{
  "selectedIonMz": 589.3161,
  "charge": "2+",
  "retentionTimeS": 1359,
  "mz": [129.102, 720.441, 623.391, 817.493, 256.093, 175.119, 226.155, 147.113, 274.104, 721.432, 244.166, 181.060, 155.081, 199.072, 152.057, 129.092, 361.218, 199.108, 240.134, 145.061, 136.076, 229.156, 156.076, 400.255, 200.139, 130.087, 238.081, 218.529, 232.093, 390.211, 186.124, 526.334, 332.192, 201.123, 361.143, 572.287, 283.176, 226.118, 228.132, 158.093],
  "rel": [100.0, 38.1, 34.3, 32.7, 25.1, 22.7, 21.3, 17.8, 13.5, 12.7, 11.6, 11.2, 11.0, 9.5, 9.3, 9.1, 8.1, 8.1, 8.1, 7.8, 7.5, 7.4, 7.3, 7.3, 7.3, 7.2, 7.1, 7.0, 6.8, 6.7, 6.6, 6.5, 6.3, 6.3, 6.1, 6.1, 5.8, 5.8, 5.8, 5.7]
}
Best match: (ac)-SSGSPPPGPKPK
Estimated probability: 0.99
PTMs: acetylation on the N-terminus | Chemical formula: C52H84N14O17 | Bond coverage: 7 of 11 | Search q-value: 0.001 | Order not fixed by the main ion series: S1-G3, G8-K10
Ions assigned: 147.113 y1+; 244.166 y2+; 526.334 y5+; 623.391 y6+; 720.441 y7+; 817.493 y8+; 274.104 b3+; 129.102 y1-H2O+; 130.087 y1-NH3+; 226.155 y2-H2O+; 199.072 b2-H2O+; 256.093 b3-H2O+; 232.093 int(SGS); 283.176 int(GPK)

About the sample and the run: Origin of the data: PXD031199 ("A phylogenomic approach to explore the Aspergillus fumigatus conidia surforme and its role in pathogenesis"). The sample: material: conidial surface peptides (trypsin shaving); medium: potato dextrose agar. Enzyme used for proteolysis: trypsin. The instrument used was Q Exactive HF.